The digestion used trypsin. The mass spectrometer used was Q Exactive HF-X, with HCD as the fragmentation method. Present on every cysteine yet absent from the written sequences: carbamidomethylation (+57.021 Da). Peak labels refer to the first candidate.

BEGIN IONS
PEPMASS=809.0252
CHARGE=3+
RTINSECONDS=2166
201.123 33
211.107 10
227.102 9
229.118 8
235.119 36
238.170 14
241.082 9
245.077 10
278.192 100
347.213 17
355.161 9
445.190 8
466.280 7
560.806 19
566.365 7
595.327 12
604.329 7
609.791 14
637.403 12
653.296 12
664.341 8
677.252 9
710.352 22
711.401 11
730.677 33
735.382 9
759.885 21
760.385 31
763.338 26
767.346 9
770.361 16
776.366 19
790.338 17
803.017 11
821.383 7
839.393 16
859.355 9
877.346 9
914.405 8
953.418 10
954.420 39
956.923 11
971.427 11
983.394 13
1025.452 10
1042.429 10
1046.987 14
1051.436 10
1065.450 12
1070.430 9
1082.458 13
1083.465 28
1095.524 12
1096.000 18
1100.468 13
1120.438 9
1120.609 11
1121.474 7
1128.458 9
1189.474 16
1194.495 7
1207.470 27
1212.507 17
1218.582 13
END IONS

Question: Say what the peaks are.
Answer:
201.12  internal LS
227.10  internal PE
229.12  internal DL
235.12  b2
278.19  y2
347.21  y3-H3PO4
355.16  internal PEQ
445.19  y3
560.81  y10-H3PO4²⁺
566.37  y5-H3PO4
609.79  y10²⁺
637.40  y6-H3PO4
664.34  y5
677.25  b6
735.38  y6
763.34  y20³⁺
776.37  precursor-H3PO4³⁺
790.34  b7
803.02  precursor-H2O³⁺
859.36  b8-H2O
1025.45  b19-H3PO4²⁺
1046.99  y19-H3PO4²⁺
1095.52  y20-H3PO4²⁺
1120.61  y10-H3PO4
1189.47  b11-H2O
1207.47  b11
1218.58  y10

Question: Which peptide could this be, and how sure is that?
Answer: {"HPPDDDLSQDSPEQEASK[Label:2H(4)]S[Phospho]PR[Label:13C(6)]": "almost certain, 99%"}